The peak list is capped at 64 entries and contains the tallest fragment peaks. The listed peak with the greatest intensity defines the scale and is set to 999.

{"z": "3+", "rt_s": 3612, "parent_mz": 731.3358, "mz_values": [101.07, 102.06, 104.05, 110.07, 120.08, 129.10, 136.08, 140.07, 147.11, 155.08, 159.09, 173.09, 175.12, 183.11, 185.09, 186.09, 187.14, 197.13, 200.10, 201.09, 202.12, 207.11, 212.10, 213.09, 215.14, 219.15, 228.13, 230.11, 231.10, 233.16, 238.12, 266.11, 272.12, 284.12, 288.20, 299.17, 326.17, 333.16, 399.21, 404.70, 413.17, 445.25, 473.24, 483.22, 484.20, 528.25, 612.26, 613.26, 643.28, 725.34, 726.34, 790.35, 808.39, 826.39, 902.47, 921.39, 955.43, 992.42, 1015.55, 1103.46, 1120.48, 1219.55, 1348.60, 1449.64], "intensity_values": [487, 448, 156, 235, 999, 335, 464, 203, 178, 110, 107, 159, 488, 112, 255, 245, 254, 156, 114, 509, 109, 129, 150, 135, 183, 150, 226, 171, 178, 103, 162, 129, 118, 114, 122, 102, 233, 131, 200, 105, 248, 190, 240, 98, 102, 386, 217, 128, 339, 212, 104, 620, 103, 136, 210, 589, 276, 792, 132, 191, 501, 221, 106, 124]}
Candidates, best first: {"QTAEAELTEVQAMFDESHR": "high"}
Molecular formula: C91H142N26O35S | Error: +0.2 ppm | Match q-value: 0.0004 | Source protein: Myosin heavy chain-like, isoform B (Mhcl, Q8INC3) | Protein positions: 1844-1862 | Organism: Drosophila melanogaster | Measured neutral mass: 2190.986 Da | Residues the ladder does not order: Q1-T2, A3-L7, S17-H18
Annotated peaks:
175.12: y1
399.21: y3
528.25: y4
643.28: y5
790.35: y6
921.39: y7
992.42: y8
1120.48: y9
1219.55: y10
1348.60: y11
1449.64: y12
230.11: b2
1103.46: y9-NH3
212.10: b2-H2O
213.09: b2-NH3
284.12: b3-NH3
413.17: b4-NH3
483.22: b5-H2O
484.20: b5-NH3
612.26: b6-H2O
726.34: b7-NH3
826.39: b8-H2O
955.43: b9-H2O
101.07: a1
202.12: a2
155.08: internal-TA-H2O
173.09: internal-TA
187.14: internal-LT-CO
197.13: internal-LT-H2O
200.10: internal-QA
201.09: internal-AE
215.14: internal-LT
228.13: internal-VQ
231.10: internal-TE
272.12: internal-AEA
299.17: internal-VQA
102.06: imm. E
104.05: imm. M
110.07: imm. H
120.08: imm. F

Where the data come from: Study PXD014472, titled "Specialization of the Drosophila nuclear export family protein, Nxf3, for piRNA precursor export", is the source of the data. The sample is from Drosophila melanogaster. Enzymatic digestion was performed using trypsin. Tandem mass spectra were obtained on Q Exactive HF by means of HCD fragmentation.